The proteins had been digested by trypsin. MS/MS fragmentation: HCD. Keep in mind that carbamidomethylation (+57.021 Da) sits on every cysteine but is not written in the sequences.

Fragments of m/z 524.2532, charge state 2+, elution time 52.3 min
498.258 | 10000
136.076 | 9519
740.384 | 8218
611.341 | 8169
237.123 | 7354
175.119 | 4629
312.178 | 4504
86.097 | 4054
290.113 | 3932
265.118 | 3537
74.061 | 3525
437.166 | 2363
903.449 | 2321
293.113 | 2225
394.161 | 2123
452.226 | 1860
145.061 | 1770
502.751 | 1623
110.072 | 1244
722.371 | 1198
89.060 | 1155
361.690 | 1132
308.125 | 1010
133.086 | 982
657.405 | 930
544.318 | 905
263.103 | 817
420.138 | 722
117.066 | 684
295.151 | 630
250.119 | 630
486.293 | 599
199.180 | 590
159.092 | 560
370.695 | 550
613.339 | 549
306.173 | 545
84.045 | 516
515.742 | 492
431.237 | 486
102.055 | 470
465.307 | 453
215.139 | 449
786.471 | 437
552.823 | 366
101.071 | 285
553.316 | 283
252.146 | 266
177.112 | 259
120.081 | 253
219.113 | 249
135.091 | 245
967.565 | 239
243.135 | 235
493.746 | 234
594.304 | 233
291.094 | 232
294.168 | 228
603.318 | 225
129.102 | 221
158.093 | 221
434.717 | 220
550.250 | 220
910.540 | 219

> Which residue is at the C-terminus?
Arginine (R).

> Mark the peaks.
175.119 → y1
312.178 → y2
498.258 → y3
611.341 → y4
306.173 → y4 2+
740.384 → y5
370.695 → y5 2+
903.449 → y6
452.226 → y6 2+
145.061 → b1
308.125 → b2
437.166 → b3
550.250 → b4
158.093 → y1-NH3
294.168 → y2-H2O
295.151 → y2-NH3
722.371 → y5-H2O
361.690 → y5-H2O 2+
290.113 → b2-H2O
117.066 → a1
515.742 → parent-NH3 2+
215.139 → EI-CO internal
243.135 → EI internal
265.118 → YE-CO internal
293.113 → YE internal
74.061 → imm T
84.045 → imm E-H2O
86.097 → imm L/I
102.055 → imm E
110.072 → imm H
136.076 → imm Y
159.092 → imm W

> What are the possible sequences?
(carb)-TYEIWHR (very strong)
Likely interfering peptide: LLLQHGGPVLLQQR (3+, m/z 524.65): y3 431.237, y4 544.318, y5 657.405, y9 967.565